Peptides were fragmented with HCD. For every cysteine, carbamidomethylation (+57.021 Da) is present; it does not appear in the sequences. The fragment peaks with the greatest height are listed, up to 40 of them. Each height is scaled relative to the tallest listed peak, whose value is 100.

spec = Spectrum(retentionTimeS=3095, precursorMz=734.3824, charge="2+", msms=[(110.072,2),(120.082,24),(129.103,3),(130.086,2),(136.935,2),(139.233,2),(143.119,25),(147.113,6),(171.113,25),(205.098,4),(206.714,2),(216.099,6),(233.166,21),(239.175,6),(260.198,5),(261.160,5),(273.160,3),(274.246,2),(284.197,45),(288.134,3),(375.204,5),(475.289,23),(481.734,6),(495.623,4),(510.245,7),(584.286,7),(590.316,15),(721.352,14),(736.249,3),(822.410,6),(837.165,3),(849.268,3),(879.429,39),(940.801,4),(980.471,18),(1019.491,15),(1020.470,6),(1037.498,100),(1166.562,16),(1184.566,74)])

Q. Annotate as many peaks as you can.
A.
y1 +K 147.113
y2 +I 260.198
y4 +SQ 475.289
y5 +D 590.316
y6 +M 721.352
y7 +T 822.410
y8 +G 879.429
y9 +T 980.471
y10 +G 1037.498
y11 +F 1184.566
b2 +GL 171.113
b3 +I 284.197
y1-H2O 129.103
y1-NH3 130.086
y9-H2O^2 481.734
y10-H2O 1019.491
y10-NH3 1020.470
y10-H2O^2 510.245
y11-H2O 1166.562
a2 143.119
FG internal 205.098
SQ internal 216.099
IF-CO internal 233.166
IF internal 261.160
Imm-F 120.082

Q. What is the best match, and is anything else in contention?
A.
1. GLIFGTGTMDSQIK: confident

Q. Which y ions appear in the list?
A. y1, y2, y4, y5, y6, y7, y8, y9, y10 and y11.

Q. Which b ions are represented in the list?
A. b2 and b3.

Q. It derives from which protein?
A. Pre-mRNA-processing factor 19 (PRPF19, Q9UMS4), residues 362 to 375.